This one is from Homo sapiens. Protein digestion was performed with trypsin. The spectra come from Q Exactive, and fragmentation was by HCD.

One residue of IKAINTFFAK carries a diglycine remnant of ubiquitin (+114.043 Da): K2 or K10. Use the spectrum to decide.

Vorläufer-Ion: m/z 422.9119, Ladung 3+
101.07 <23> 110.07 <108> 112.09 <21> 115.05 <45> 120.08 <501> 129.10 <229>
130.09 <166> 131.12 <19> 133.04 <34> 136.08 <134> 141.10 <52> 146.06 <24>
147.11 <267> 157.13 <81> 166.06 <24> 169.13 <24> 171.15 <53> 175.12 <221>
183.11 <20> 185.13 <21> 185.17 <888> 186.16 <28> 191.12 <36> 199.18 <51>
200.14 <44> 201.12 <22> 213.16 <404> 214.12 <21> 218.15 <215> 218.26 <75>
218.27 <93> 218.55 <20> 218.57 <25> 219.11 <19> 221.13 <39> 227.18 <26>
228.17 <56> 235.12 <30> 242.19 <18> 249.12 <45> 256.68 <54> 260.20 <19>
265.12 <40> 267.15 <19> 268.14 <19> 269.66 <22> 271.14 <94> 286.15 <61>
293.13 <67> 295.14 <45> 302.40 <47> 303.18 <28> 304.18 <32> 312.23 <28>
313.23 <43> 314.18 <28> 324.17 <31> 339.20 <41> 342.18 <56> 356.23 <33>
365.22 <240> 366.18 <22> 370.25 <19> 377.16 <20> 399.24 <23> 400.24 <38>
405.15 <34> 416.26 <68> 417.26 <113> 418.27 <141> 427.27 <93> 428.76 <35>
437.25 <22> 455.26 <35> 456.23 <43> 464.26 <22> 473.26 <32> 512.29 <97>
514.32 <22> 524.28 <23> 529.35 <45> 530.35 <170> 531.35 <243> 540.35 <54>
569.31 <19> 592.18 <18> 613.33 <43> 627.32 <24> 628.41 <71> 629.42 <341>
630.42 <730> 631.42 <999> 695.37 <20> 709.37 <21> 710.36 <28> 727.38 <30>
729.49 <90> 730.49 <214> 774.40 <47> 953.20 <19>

Modification at K2 explains y1 at 147.11, y2 at 218.15 and y3 at 365.22; modification at K10 does not. Localized to K2: IK[+114.0429]AINTFFAK.

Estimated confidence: 0.99
Peak assignments: 120.08 immonium F | 129.10 y1-H2O | 130.09 y1-NH3 | 147.11 y1 | 183.11 y3++ | 200.14 y2-H2O | 201.12 y2-NH3 | 218.15 y2 | 339.20 b2-NH3 | 356.23 b2 | 365.22 y3 | 427.27 b3 | 512.29 y4 | 540.35 b4 | 613.33 y5 | 709.37 y6-H2O | 710.36 y6-NH3 | 727.38 y6